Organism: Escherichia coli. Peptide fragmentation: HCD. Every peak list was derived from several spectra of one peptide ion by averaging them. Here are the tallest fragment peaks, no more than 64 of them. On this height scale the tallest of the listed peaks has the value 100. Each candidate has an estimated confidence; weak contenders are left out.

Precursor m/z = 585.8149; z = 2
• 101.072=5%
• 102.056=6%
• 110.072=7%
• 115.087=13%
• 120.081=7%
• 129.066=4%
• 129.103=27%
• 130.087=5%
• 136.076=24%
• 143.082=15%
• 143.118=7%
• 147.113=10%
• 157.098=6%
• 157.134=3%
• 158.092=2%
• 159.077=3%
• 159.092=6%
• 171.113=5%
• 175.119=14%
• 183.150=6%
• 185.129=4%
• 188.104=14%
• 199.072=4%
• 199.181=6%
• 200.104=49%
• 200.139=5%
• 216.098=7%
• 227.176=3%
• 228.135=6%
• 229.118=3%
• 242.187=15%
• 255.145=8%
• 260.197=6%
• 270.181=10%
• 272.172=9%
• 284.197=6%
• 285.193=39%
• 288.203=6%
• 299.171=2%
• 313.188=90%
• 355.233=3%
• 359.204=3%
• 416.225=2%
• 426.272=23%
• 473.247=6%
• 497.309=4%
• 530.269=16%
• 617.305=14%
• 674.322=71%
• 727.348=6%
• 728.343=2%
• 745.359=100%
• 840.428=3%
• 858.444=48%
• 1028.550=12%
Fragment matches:
745.359 → y9
313.188 → b3
674.322 → y8
200.104 → b2
858.444 → y10
285.193 → a3
426.272 → b4
530.269 → y6
143.082 → b1
617.305 → y7
175.119 → y1
115.087 → a1
1028.550 → y12
272.172 → y2
255.145 → y2-NH3
143.118 → internal GL-CO
216.098 → internal AGS
727.348 → y9-H2O
284.197 → internal GLI
199.181 → internal LI-CO
473.247 → y5
101.072 → internal AG-CO
171.113 → internal GL
129.066 → internal AG
185.129 → internal IA
497.309 → b5
157.134 → internal IA-CO
359.204 → y3
840.428 → y10-H2O
355.233 → internal GLIA
227.176 → internal LI
416.225 → y4
728.343 → y9-H2O+i
158.092 → y1-NH3
Top hit: [Carbamyl]-VGLIAGSGGGSPR
Confidence: 0.99
Modified residues: carbamylation on the N-terminus | Elemental formula: C48H83N17O17 | Theoretical neutral mass: 1169.6153 Da | Share of listed intensity explained: 77% | Organism: Escherichia coli | Order not fixed by the main ion series: none